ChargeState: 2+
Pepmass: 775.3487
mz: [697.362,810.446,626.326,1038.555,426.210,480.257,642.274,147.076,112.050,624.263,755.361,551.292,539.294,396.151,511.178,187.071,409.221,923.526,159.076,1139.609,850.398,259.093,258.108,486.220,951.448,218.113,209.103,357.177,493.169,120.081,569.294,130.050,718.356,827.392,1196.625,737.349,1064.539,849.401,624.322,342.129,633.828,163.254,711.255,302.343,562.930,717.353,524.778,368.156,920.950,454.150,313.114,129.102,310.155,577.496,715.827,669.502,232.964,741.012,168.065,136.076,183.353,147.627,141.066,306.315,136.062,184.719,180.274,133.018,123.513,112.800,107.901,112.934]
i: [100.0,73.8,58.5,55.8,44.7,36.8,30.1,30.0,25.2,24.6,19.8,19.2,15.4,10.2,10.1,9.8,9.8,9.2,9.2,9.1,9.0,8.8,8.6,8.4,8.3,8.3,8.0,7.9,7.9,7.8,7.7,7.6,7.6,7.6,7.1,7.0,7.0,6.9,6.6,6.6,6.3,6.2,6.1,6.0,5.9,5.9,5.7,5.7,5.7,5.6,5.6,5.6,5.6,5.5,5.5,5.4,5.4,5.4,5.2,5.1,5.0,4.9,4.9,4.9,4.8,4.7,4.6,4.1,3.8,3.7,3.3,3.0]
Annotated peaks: 147.076 [y1 +Q], 218.113 [y2 +A], 426.210 [y4 +HA], 539.294 [y5 +I], 626.326 [y6 +S], 697.362 [y7 +A], 810.446 [y8 +L], 923.526 [y9 +L], 1038.555 [y10 +D], 1139.609 [y11 +T], 1196.625 [y12 +G], 187.071 [b2 +GE], 130.050 [y1-17], 313.114 [b4-98], 642.274 [b7-98], 755.361 [b8-98], 159.076 [a2], 209.103 [int. HA], 409.221 [int. ASIH]
Potential peptides:
  GES(ph)GTDLLASIHAAQ (99%)
Theoretical neutral mass: 1548.6821 Da
Error: +0.5 ppm
Bond coverage: 12 of 14
Protein: Uncharacterized protein (A0A913X7T8)
Protein positions: 610-624
Specificity: one end was not made by the enzyme
Order taken from the database: G1-E2, H12-A13

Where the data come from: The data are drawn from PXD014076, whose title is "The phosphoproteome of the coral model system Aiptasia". The sample under study is from Exaiptasia diaphana. Urea lysis, FASP trypsin/Lys-C digestion, high pH reversed-phase fractionation, TiO2 phosphopeptide enrichment, nanoLC on C18 with Q Exactive HF (DDA) or Orbitrap Fusion Lumos (DIA). Recorded for this sample: material: whole anemones; extract: TiO2 phosphopeptide enrichment after high pH fractionation. Proteins were cut into peptides with trypsin. Multiply charged fragments may be listed at their singly charged m/z, since the data were charge-deconvoluted.